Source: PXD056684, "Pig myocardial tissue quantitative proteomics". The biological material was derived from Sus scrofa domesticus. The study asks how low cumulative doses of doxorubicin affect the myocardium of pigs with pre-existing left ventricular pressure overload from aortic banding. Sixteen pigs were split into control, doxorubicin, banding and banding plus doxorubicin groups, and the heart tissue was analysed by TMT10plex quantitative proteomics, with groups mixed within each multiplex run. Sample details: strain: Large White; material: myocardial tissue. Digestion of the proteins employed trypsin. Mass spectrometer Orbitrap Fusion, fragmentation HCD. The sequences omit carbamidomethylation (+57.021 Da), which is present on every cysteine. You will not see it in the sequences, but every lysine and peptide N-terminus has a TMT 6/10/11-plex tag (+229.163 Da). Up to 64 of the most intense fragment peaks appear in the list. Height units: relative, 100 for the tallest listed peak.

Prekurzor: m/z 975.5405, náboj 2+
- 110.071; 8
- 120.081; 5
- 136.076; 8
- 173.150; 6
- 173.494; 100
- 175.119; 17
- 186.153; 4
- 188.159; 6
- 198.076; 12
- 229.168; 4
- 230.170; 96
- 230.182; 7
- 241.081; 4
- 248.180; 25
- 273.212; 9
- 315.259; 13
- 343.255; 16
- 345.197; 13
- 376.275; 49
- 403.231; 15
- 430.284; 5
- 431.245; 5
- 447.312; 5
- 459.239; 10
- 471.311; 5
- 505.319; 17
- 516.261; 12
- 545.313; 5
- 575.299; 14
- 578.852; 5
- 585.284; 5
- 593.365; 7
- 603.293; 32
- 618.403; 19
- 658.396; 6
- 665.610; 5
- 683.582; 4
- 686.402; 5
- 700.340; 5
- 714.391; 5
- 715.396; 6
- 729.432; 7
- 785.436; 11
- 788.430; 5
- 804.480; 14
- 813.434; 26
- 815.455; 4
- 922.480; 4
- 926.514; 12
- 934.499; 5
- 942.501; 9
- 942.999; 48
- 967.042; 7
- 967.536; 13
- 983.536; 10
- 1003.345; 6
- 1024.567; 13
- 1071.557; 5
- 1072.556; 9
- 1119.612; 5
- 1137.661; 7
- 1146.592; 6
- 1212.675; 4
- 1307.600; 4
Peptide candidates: {"DNGSPILGYWLEK": 0.99}
Modifications: only the fixed ones | Calculated mass: 1949.0664 Da | Mass error: +0.0 ppm | Measured neutral mass: 1949.066 Da | Order taken from the database: none
Labelled peaks:
- imm Y, 136.076
- whole tag, 230.170
- b1, 345.197
- y1, 376.275
- a2, 431.245
- b2, 459.239
- y2, 505.319
- b3, 516.261
- a4, 575.299
- b4-H2O, 585.284
- b4, 603.293
- y3, 618.403
- b5, 700.340
- a6, 785.436
- y4, 804.480
- b6, 813.434
- b7, 926.514
- y5, 967.536
- b8, 983.536
- y6, 1024.567
- b9, 1146.592